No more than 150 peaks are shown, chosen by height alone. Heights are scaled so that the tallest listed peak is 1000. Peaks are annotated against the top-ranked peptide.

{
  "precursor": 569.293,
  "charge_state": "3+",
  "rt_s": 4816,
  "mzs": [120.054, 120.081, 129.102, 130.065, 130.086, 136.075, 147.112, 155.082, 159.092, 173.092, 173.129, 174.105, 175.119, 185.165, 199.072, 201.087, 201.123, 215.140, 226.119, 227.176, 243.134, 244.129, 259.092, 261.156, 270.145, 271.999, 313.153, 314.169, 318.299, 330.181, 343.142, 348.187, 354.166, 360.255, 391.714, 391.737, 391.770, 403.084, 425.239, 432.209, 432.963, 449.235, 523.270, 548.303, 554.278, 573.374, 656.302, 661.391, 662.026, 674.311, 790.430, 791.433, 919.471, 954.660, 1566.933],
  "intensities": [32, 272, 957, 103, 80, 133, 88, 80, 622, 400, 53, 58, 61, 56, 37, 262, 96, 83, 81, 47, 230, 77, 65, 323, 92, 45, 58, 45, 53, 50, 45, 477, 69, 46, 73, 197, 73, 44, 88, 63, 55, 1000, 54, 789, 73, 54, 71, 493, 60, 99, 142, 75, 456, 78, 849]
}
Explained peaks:
449.235 → y4
129.102 → y1-H2O
548.303 → y5
159.092 → Imm-W
661.391 → y6
348.187 → y3
919.471 → y8
173.092 → a2
261.156 → y2
201.087 → b2
243.134 → LE internal
790.430 → y7
674.311 → b6
201.123 → SL internal
147.112 → y1
215.140 → LE-CO internal
130.086 → y1-NH3
244.129 → y2-NH3
791.433 → y7 isotope
656.302 → b6-H2O
259.092 → EE internal
432.209 → y4-NH3
173.129 → SL-CO internal
227.176 → LL internal
Hits:
#1 AEWSSLLEELVTSNK (0.99)
Modifications: none
Formula: C75H120N18O27
Theoretical neutral mass: 1704.8570 Da
Share of listed intensity explained: 69%
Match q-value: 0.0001
Neutral mass: 1704.857 Da

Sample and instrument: The sample was prepared from Schistosoma mansoni. enzyme=trypsin.